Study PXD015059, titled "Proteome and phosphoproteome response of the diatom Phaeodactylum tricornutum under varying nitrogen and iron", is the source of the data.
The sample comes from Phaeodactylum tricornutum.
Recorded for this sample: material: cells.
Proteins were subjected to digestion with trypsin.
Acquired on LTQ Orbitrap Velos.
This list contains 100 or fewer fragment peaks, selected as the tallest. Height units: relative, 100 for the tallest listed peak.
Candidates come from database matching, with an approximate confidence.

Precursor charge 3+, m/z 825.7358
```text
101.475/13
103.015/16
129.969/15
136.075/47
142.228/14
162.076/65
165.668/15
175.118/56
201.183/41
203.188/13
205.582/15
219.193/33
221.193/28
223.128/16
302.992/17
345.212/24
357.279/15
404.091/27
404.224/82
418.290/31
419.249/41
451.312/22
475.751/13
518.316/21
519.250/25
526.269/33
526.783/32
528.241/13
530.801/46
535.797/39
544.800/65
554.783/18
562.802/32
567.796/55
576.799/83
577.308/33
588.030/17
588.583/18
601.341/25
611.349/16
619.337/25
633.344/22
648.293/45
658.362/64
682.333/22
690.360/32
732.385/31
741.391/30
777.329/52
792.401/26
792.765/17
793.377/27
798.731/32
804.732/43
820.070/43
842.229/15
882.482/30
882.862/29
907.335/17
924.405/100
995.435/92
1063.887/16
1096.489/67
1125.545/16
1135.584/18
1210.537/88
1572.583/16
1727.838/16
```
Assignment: (+304.21)-IRDTM(+15.99)NTLNTAFEEDTQR (confidence 99%)
Modifications: an iTRAQ 8-plex tag on the N-terminus and oxidation on M5
Theoretical neutral mass: 2474.2014 Da
Bond coverage: 13 of 17
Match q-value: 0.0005
Protein match: Uncharacterized protein (PHATRDRAFT_33928, B7FU92)
Taxon: Phaeodactylum tricornutum
Observed mass: 2474.186 Da
Stretches of unproven order: R2-D3, T4-N6, T16-Q17
Peak labels:
y7 924.405
y8 995.435
y10 1210.537
b7++ 576.799
y3 404.224
y9 1096.489
y1 175.118
b7-H2O++ 567.796
y6 777.329
y5 648.293
precursor-NH3+++ 820.070
b6++ 526.269
b9++ 690.360
b1 418.290
b10-NH3++ 732.385
y4 519.250
b3++ 345.212
b8++ 633.344
b7-NH3 1135.584